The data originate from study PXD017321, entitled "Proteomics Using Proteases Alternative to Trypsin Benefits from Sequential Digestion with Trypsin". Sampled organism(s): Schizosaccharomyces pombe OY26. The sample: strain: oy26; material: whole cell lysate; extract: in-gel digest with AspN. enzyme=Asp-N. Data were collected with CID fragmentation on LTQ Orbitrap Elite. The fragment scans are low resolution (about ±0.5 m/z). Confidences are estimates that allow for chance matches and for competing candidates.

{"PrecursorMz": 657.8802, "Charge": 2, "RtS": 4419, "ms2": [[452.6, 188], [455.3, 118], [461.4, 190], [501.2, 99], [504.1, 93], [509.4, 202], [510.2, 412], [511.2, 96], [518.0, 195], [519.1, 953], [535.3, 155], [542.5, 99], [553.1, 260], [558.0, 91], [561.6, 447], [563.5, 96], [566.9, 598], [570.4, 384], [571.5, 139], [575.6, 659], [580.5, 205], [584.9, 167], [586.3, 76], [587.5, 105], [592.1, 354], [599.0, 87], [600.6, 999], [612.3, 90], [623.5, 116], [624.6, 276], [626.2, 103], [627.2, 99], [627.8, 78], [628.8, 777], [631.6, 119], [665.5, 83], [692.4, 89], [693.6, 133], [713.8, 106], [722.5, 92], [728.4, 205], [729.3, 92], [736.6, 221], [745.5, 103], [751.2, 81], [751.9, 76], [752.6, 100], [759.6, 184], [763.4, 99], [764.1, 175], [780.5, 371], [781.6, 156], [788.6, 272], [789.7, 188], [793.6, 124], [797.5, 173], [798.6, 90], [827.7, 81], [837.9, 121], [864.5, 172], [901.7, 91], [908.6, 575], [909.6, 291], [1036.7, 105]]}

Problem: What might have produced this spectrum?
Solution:
* DGIQRPLKQIF (99%)

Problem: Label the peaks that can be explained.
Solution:
b9^2+ 519.1
y4 535.3
b5 570.4
b5 M+1 571.5
b10^2+ 575.6
y10^2+ 600.6
y6 745.5
b7-NH3 763.4
b7 780.5
b7 M+1 781.6
y7 901.7
b8 908.6
b8 M+1 909.6
b9 1036.7

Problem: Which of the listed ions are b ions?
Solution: b5, b7, b8, b9 and b10.

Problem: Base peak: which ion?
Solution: Ion y10^2+ is the peak at m/z 600.6: the last 10 residues (GIQRPLKQIF), charge 2+.